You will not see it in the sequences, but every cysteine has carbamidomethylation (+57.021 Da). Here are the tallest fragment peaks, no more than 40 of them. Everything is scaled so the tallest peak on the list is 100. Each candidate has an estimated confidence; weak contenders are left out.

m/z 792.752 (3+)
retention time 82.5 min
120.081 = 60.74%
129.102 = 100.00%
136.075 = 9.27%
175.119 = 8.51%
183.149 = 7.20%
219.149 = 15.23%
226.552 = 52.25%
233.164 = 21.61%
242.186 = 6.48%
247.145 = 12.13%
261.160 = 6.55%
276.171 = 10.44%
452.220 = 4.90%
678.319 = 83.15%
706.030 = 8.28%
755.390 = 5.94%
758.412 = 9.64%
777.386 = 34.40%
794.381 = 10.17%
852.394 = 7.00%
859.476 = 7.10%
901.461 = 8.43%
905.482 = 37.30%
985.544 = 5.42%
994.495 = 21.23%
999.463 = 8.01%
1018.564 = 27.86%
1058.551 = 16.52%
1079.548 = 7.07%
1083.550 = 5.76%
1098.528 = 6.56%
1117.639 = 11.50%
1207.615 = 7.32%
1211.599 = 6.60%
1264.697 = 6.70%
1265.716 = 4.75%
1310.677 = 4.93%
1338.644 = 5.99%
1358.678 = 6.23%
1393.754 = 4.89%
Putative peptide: IFKGEFFNEFVIKVPENYR
Confidence: near certain, 99%
Elemental formula: C115H166N26O29
Calculated monoisotopic mass: 2375.2314 Da
Share of listed intensity explained: 62%
Cleavages seen: 12 of 18
Precursor neutral mass: 2375.234 Da
Assigned peaks: 678.319 y5+, 120.081 imm F, 905.482 y7+, 777.386 y6+, 1018.564 y8+, 233.164 a2+, 994.495 y16++, 1058.551 y17++, 219.149 int FV-CO, 247.145 int FV, 1117.639 y9+, 276.171 int FK, 136.075 imm Y, 175.119 y1+, 901.461 y14++, 706.030 y17+++, 1264.697 y10+, 261.160 b2+, 242.186 int IK, 1358.678 b11+, 452.220 y3+, 1393.754 y11+

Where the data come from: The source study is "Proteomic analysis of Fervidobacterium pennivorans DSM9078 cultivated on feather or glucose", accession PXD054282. The sample was obtained from Fervidobacterium pennivorans DSM 9078. Sample details: strain: DSM 9078; genome: CP003260. The digestion used trypsin. The measurements were made on Orbitrap Exploris 480.